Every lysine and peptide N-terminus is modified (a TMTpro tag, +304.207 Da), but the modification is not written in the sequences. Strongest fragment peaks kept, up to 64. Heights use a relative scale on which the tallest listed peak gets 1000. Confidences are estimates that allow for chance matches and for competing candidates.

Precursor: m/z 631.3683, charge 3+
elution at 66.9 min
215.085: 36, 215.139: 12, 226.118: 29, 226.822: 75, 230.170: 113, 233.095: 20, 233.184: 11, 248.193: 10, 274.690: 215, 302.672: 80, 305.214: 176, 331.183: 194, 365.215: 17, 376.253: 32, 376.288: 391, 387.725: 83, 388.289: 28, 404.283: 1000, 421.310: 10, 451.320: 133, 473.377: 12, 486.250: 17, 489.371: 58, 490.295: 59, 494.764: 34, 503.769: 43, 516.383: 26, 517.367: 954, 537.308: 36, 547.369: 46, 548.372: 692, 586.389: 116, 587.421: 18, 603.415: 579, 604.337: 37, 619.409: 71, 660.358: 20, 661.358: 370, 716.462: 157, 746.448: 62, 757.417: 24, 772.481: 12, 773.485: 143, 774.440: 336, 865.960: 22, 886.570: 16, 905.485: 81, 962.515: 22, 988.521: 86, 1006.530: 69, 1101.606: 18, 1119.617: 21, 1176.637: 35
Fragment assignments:
226.118  int(GPA)
274.690  y2(2+)
305.214  tag ion
376.253  b1
451.320  y1
490.295  b2
548.372  y2
604.337  b3
619.409  y3
661.358  b4
716.462  y4
746.448  a5
757.417  b5-17
773.485  y5
774.440  b5
886.570  y6
905.485  b6
988.521  b7-18
1006.530  b7
1101.606  b8-18
1119.617  b8
1176.637  b9
Matches:
1. ANNGLMTLGPAPK 99%
PTMs: only the fixed ones
Formula: C71[13C]14H144N18[15N]4O23S
Error: -0.8 ppm
Share of listed intensity explained: 41%
Cleavages seen: 12 of 12
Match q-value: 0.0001
From protein: Uncharacterized protein (Bd0161, Q6MRC7)
Species: Bdellovibrio bacteriovorus
Order not fixed by the main ion series: none

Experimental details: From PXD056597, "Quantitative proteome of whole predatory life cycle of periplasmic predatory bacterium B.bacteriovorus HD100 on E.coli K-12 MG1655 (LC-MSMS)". The biological material was derived from Bdellovibrio bacteriovorus HD100. The sample: strain: HD100 and K-12 MG1655; material: cell pellet; genotype: wild type; medium: Ca/HEPES buffer. Proteolysis was carried out with trypsin. The peptides were measured on Orbitrap Fusion Lumos.